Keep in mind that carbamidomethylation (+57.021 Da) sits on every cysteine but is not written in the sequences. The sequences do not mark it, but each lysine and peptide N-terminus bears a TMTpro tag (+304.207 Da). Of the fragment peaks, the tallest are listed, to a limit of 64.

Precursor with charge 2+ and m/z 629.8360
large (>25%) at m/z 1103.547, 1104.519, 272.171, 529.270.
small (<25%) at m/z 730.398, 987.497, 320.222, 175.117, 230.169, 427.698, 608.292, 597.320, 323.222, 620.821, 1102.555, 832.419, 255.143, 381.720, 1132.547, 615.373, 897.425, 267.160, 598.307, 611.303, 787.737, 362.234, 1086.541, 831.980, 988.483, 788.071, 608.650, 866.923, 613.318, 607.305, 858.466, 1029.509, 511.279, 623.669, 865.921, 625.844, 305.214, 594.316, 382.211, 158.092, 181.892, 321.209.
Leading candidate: GPGVDQEPR [very strong, 99%]
Mods: only the fixed ones; Elemental formula: C47[13C]7H88N14[15N]2O18; Precursor error: -5.0 ppm; Matched intensity: 34%; Bonds covered: 6 of 8; Measured neutral mass: 1257.657 Da
Fragment ions:
m/z 158.092: y1-NH3
m/z 175.117: y1
m/z 255.143: y2-NH3
m/z 272.171: y2
m/z 305.214: intact tag
m/z 362.234: b1
m/z 529.270: y4
m/z 615.373: b4
m/z 620.821: p-H2O++
m/z 730.398: b5
m/z 858.466: b6
m/z 897.425: y8
m/z 987.497: b7

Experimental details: Organisms in this study: Homo sapiens and Bos taurus. Sample conditions: strain: Expi293; material: cell line tryptic peptides; treatment: Tris quench. The digesting enzyme was trypsin. The instrument in this experiment was Orbitrap Ascend; ions were fragmented by HCD.